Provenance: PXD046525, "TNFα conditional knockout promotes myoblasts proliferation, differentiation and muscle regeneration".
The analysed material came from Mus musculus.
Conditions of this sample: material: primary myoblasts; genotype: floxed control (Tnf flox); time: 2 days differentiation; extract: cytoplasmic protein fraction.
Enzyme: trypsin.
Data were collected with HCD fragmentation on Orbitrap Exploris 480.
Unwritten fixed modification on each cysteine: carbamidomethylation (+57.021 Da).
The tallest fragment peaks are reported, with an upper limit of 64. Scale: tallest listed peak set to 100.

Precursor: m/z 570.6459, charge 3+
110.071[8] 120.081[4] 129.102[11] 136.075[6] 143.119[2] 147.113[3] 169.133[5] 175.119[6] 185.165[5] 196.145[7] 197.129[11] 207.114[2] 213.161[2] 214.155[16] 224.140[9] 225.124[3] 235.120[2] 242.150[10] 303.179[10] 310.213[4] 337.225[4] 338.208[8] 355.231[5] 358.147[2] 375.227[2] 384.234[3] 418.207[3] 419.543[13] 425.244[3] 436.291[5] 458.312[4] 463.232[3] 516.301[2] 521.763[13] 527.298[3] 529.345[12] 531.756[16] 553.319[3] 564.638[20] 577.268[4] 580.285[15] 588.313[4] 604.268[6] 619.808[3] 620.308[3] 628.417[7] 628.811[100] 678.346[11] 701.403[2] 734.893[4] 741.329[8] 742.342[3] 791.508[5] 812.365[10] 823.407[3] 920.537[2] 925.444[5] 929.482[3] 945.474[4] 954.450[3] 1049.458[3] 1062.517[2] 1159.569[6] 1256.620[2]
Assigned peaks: 175.119 (y1) | 303.179 (y3) | 418.207 (y4) | 604.268 (y6) | 741.329 (y7) | 812.365 (y8) | 925.444 (y9) | 463.232 (y9^2+) | 1062.517 (y10) | 531.756 (y10^2+) | 1159.569 (y11) | 580.285 (y11^2+) | 1256.620 (y12) | 628.811 (y12^2+) | 678.346 (y13^2+) | 734.893 (y14^2+) | 242.150 (b2) | 355.231 (b3) | 619.808 (y12-H2O^2+) | 620.308 (y12-NH3^2+) | 224.140 (b2-H2O) | 225.124 (b2-NH3) | 337.225 (b3-H2O) | 338.208 (b3-NH3) | 436.291 (b4-H2O) | 384.234 (b7-H2O^2+) | 214.155 (a2) | 564.638 (prec-H2O^3+) | 169.133 (internal VP-CO) | 185.165 (internal IV-CO) | 197.129 (internal VP) | 213.161 (internal IV) | 235.120 (internal PH) | 310.213 (internal IVP) | 110.071 (H immonium)
Match: QLIVPPHLAHGEN[Deamidated]GAR
Estimated confidence: very likely, 90%
Modified residues: deamidation on N13 | Calculated mass: 1708.9009 Da | Error: +8.7 ppm | Bond coverage: 12 of 15 | Protein match: Peptidyl-prolyl cis-trans isomerase FKBP10 (Fkbp10, Q61576) | Stretches of unproven order: Q1-L2, G11-E12, G14-A15